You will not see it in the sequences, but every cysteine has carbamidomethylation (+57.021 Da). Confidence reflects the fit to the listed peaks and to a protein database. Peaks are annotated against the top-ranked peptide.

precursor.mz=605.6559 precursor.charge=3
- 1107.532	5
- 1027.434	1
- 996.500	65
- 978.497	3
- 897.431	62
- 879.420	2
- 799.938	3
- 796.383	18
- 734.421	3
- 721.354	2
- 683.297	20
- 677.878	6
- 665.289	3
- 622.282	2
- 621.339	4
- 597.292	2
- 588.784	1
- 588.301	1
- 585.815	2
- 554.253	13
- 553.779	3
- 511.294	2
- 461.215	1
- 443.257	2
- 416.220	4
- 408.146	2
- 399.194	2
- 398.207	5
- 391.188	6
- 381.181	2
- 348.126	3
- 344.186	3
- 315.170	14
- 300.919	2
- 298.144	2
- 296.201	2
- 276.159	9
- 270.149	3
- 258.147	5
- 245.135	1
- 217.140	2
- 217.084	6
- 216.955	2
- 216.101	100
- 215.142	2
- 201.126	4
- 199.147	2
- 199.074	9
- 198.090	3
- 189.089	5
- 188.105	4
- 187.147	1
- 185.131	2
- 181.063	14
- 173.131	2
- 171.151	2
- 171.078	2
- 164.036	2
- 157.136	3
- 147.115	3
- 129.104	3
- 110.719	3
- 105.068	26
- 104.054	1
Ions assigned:
mz,ion
104.054,M immonium
129.104,y(1)-H2O
147.115,y(1)
189.089,a(2)
199.074,b(2)-H2O
217.084,b(2)
348.126,b(3)
461.215,b(4)
585.815,y(10)(2+)
588.301,y(5)-NH3
621.339,y(11)(2+)
677.878,y(12)(2+)
734.421,y(13)(2+)
799.938,y(14)(2+)
Best match: SEMIIAATQHKEELSK, probability 0.90
Formula: C77H131N21O27S | Error: +11.8 ppm | Cleavages seen: 6 of 15 | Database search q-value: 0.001 | Organism: Carnobacterium divergens | Neutral mass: 1813.946 Da
Likely co-fragmented peptide: SQVTIEYDEK/2 at m/z 606.30, with b(2) 216.101, y(2) 276.159, b(3) 315.170, y(3) 391.188, b(4) 416.220, y(4) 554.253, y(5) 683.297, y(6) 796.383, y(7) 897.431, y(8) 996.500

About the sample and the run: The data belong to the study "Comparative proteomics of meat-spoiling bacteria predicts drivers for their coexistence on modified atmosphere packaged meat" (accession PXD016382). The proteins were cleaved with trypsin. Fragmentation by HCD; spectra measured on Q Exactive HF-X.